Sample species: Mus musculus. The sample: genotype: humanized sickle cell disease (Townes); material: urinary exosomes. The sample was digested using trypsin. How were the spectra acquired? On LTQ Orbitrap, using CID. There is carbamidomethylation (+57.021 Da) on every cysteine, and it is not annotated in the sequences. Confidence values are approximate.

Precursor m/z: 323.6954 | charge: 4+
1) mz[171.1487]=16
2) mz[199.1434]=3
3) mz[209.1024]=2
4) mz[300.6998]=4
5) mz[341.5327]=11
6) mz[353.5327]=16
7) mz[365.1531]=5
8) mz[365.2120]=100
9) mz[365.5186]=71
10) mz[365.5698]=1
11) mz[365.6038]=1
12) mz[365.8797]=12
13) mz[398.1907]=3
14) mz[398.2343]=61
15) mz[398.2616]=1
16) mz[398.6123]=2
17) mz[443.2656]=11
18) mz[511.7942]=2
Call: VVAHGVEVAVRR (fairly high)
Modified residues: none; Monoisotopic mass: 1290.7521 Da; Precursor error: +0.3 ppm; Share of listed intensity explained: 65%; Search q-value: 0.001; Protein: Mucin-2 (Fcgbp, E9Q9C6); Residues: 509-520; Neutral mass: 1290.752 Da; Residues whose order the peaks leave open: G5-E7, V8-R12
Fragment matches: {"a2": 171.1487, "b2": 199.1434, "internal-AH": 209.1024, "y5^2": 300.6998, "y9^3": 341.5327, "y10^3": 365.2120, "y11^3": 398.2343, "y8^2": 443.2656, "y9^2": 511.7942}